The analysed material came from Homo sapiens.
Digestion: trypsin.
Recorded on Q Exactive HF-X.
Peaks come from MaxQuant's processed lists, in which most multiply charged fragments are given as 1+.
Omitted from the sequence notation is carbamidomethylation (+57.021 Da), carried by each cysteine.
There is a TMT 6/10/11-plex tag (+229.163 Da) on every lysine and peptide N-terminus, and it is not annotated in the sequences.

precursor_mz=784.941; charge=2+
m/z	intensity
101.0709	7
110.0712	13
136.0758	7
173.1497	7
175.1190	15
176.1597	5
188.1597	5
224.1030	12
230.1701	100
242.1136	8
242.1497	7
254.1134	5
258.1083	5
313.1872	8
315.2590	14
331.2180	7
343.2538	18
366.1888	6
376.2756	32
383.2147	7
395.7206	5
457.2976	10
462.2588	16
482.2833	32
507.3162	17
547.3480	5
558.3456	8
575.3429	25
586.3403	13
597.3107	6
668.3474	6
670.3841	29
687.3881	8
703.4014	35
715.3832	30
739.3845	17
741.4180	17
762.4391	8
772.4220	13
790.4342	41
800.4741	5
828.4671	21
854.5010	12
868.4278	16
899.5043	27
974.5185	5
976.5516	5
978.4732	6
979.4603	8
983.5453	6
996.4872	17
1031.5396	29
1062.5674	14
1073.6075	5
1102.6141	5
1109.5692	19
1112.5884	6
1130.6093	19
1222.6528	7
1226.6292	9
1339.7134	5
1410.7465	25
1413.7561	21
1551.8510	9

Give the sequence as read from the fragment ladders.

The precursor ion at m/z 784.941 carries charge 2+, so its neutral mass is 1567.867 Da.

y ions, from the C-terminus, starting at water plus a proton (19.018):
y1 376.2756: +357.2578 = K(+229.16)
y2 507.3162: +131.0406 = M
y3 670.3841: +163.0679 = Y
y4 741.4180: +71.0339 = A
y5 854.5010: +113.0830 = L/I
y6 983.5453: +129.0443 = E
y7 1112.5884: +129.0431 = E
y8 1226.6292: +114.0408 = N
Spacing between the final y ion and MH+: 342.25 = L/I with the terminal +229.16

b series read N-terminus first; origin at a proton (1.007):
b1 343.2538: +342.2465 = L/I with the terminal +229.16
b2 457.2976: +114.0438 = N
b3 586.3403: +129.0427 = E
b4 715.3832: +129.0429 = E
b5 828.4671: +113.0839 = L/I
b6 899.5043: +71.0372 = A
b7 1062.5674: +163.0631 = Y
Subtract the last b ion from the whole peptide (MH+, less water): 488.30 = a gap, perhaps K(+229.16) + M

The sequence assigned to this spectrum is LNEELAYMK, and its computed mass is 1567.869 Da. The steps do not tell L from I, so the letters chosen there are not shown by the ladders.

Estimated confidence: very high, 99%
Fragment annotation: imm Y (136.0758), whole tag (230.1701), a1 (315.2590), b1 (343.2538), y1 (376.2756), b2 (457.2976), y2 (507.3162), a3 (558.3456), b3 (586.3403), y3 (670.3841), a4 (687.3881), b4 (715.3832), y4 (741.4180), a5 (800.4741), b5 (828.4671), y5 (854.5010), b6 (899.5043), y6 (983.5453), b7 (1062.5674), y7 (1112.5884), y8 (1226.6292)